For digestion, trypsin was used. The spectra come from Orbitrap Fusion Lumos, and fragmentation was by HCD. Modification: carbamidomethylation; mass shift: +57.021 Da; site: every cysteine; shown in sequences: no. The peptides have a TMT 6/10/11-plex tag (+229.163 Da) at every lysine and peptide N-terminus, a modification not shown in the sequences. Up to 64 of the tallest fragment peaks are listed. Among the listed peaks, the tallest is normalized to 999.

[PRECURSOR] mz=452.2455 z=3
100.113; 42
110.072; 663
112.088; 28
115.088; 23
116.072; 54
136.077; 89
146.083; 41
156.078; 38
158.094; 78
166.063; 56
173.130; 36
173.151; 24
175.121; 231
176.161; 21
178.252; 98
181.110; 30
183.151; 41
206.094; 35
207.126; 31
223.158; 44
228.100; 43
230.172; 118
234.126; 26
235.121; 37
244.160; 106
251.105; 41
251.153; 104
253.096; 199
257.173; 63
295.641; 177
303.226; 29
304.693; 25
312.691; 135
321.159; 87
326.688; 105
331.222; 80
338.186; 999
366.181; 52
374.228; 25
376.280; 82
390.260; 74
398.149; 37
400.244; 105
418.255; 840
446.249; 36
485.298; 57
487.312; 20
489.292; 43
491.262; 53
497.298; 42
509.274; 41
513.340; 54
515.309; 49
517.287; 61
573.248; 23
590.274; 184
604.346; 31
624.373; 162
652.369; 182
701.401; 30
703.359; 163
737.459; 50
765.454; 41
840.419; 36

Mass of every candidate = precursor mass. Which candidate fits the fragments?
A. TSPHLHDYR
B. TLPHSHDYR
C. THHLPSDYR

Chosen: A (TSPHLHDYR). Matched b and y ion counts: 13 for A, 7 for B and 4 for C.

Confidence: confident, 99%
Peaks accounted for: 110.072 immonium H; 112.088 immonium R-NH3; 136.077 immonium Y; 158.094 y(1)-NH3; 175.121 y(1); 207.126 int. PH-CO; 223.158 int. HL-CO; 230.172 intact tag; 235.121 int. PH; 251.153 int. HL; 253.096 int. HD; 295.641 y(4)²⁺; 303.226 a(1); 321.159 y(2)-NH3; 326.688 b(4)²⁺; 331.222 b(1); 338.186 y(2); 366.181 int. LHD; 374.228 b(5)-H2O²⁺; 390.260 a(2); 400.244 b(2)-H2O; 418.255 b(2); 487.312 a(3); 497.298 b(3)-H2O; 509.274 b(7)²⁺; 515.309 b(3); 573.248 y(4)-NH3; 590.274 y(4); 624.373 a(4); 652.369 b(4); 703.359 y(5); 737.459 a(5); 765.454 b(5); 840.419 y(6)